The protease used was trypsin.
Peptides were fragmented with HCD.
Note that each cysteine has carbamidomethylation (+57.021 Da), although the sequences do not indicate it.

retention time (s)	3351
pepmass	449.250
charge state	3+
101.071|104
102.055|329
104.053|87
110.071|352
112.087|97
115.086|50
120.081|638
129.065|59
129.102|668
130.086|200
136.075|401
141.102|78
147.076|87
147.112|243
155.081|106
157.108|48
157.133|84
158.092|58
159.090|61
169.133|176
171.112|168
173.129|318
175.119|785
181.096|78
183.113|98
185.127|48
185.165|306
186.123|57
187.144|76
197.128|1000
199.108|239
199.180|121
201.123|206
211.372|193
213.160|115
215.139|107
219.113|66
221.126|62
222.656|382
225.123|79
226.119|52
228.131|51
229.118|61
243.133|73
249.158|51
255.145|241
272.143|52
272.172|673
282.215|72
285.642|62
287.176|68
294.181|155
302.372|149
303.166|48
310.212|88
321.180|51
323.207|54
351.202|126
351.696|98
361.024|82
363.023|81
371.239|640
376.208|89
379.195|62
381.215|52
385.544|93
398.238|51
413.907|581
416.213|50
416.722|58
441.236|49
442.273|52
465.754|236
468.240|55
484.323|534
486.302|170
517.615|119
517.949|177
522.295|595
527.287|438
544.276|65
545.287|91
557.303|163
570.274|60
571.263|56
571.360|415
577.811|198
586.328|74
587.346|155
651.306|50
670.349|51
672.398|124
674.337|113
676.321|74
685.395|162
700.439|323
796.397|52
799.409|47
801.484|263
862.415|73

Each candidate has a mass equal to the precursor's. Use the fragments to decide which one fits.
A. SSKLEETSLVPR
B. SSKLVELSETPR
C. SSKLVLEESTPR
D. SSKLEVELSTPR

Candidate A: SSKLEETSLVPR. Compare the matched b and y ions: 14 for A, 8 for B, 7 for C and 9 for D.

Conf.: near certain
Fragment assignments: 175.119 [y1], 272.172 [y2], 371.239 [y3], 522.295 [y9++], 484.323 [y4], 527.287 [b5-H2O], 571.360 [y5], 102.055 [E immonium], 255.145 [y2-NH3], 465.754 [y8++], 577.811 [b11-NH3++], 672.398 [y6], 674.337 [b6], 112.087 [R-NH3 immonium], 545.287 [b5], 310.212 [internal-LVP], 147.076 [a2], 586.328 [b11++], 862.415 [b8], 379.195 [b7-H2O++], 158.092 [y1-NH3], 186.123 [y3++], 398.238 [b4-H2O], 157.108 [y1-H2O], 303.166 [b3]